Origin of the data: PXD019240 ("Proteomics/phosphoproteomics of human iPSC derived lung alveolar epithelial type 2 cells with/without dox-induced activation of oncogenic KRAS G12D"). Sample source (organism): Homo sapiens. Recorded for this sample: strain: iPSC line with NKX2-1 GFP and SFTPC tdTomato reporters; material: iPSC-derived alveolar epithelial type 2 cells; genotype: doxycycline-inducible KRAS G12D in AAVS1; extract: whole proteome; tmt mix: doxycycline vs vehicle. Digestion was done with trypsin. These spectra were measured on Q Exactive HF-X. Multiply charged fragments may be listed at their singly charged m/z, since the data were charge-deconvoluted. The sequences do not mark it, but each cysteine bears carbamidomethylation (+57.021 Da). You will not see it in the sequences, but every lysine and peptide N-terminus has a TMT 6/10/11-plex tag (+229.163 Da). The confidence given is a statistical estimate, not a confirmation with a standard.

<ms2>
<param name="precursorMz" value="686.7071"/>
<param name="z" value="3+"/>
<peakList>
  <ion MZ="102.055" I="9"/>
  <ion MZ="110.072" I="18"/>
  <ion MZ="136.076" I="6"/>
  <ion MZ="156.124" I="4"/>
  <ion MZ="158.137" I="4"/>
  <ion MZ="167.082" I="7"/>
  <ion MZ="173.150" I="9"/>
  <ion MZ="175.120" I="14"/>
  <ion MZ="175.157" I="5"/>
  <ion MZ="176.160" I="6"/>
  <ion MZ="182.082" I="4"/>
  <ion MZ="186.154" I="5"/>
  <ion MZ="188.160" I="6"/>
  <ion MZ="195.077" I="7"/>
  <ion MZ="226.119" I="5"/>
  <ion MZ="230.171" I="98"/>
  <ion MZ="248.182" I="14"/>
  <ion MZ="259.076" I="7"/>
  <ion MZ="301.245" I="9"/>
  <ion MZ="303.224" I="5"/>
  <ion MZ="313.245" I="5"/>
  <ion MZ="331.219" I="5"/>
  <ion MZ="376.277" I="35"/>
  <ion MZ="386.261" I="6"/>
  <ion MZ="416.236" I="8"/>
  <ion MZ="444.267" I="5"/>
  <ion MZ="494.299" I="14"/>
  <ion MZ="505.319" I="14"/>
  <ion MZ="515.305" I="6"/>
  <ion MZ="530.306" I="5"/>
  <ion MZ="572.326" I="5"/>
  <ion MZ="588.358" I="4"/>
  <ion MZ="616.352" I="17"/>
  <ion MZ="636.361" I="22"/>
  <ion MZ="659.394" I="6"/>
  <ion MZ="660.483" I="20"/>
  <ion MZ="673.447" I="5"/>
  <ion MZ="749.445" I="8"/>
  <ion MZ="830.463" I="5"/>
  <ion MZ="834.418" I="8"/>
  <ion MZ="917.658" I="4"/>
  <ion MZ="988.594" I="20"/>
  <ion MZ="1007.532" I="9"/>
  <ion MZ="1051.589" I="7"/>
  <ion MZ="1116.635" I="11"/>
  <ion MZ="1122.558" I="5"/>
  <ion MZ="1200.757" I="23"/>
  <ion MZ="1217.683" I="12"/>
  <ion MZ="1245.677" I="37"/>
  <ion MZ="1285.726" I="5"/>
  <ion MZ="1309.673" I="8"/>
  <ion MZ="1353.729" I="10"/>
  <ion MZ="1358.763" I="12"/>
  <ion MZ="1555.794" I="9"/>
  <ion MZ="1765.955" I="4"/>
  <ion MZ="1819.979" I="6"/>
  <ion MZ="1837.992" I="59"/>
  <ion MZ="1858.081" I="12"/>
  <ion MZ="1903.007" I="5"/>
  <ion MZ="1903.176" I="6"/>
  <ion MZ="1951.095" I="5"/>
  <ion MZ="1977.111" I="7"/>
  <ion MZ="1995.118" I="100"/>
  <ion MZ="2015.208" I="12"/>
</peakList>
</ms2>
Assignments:
immonium E: 102.055
intact tag: 230.171
a1: 303.224
b1: 331.219
y1: 376.277
y2: 505.319
y3: 636.361
a2: 660.483
y4: 749.445
y6: 1007.532
b5: 1051.589
b6-64: 1116.635
y7: 1122.558
b7-64: 1245.677
b7: 1309.673
b8-64: 1358.763
Top candidate: TKM(ox)TDEEIMEK
Conf.: secure, 99%
Alternatives: nothing close
Monoisotopic mass: 2057.0993 Da | Precursor error: +0.1 ppm | Cleavages seen: 7 of 10 | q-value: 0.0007 | Source protein: Serine/threonine-protein kinase PAK 2 (PAK2, Q13177) | Species: Homo sapiens | Precursor neutral mass: 2057.099 Da | Order taken from the database: K2-T4